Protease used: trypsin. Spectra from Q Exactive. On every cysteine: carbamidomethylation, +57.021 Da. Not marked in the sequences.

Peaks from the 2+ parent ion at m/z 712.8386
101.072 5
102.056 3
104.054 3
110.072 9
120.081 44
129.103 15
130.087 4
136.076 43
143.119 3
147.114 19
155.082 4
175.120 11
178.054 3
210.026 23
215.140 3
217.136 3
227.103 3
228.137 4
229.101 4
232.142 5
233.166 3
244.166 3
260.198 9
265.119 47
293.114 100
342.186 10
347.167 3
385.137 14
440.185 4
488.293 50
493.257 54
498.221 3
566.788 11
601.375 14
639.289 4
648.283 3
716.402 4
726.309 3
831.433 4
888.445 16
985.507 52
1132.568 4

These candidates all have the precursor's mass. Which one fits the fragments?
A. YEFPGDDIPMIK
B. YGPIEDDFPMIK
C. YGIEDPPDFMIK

Option: A; peptide: YEFPGDDIPMIK. Count of matched b and y ions: 13 for A, 3 for B and 2 for C.

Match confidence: 90%
Ion assignments: 147.114: y1 +K, 260.198: y2 +I, 488.293: y4 +PM, 601.375: y5 +I, 716.402: y6 +D, 831.433: y7 +D, 888.445: y8 +G, 985.507: y9 +P, 493.257: y9++, 1132.568: y10 +F, 566.788: y10++, 293.114: b2 +YE, 440.185: b3 +F, 129.103: y1-H2O, 130.087: y1-NH3, 265.119: a2, 155.082: int PG, 229.101: int PM, 342.186: int IPM, 385.137: int PGDD, 498.221: int PGDDI, 102.056: Imm-E, 104.054: Imm-M, 120.081: Imm-F, 136.076: Imm-Y